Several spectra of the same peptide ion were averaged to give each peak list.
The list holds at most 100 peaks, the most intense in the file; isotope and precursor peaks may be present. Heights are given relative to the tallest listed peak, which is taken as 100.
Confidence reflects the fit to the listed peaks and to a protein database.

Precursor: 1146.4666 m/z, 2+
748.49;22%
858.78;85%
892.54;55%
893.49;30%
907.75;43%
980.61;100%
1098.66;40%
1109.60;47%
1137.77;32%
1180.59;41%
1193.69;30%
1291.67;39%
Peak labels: y8 at 892.54, y8 iso1 at 893.49, parent-H2O 2+ at 1137.77
Putative IDs:
1. AGSAAESSENEAES(ph)QSTSADRK	speculative
2. AGSAAESSENEAESQS(ph)TSADRK	speculative
3. AGSAAESSENEAESQSTS(ph)ADRK	speculative
4. AGSAAES(ph)SENEAESQSTSADRK	speculative

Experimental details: The specimen is from Zea mays. Peptide fragmentation: HCD. Fragment m/z values are accurate only to about 0.5.